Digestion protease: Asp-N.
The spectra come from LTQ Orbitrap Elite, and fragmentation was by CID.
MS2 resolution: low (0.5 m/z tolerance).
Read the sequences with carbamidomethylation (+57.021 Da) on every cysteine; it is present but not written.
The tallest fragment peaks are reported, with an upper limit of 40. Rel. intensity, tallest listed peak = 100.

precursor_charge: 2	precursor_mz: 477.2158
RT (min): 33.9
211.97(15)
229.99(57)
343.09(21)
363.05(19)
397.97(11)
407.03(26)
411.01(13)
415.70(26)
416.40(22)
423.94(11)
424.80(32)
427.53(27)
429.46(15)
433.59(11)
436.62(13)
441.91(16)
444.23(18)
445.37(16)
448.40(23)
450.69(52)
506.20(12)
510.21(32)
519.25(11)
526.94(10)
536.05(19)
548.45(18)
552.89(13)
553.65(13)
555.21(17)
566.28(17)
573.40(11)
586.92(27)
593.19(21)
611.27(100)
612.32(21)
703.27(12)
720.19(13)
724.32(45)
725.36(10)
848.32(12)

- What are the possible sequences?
  DNLTM(ox)EKS (0.99)

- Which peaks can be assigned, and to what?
  * 510.21 = y4
* 611.27 = y5
* 724.32 = y6
* 229.99 = b2
* 343.09 = b3
* 444.23 = b4
* 720.19 = b6
* 848.32 = b7
* 424.80 = b7++
* 593.19 = y5-H2O
* 211.97 = b2-H2O
* 703.27 = b6-NH3
* 363.05 = y3 or y6++
* 612.32 = y5 M+1
* 725.36 = y6 M+1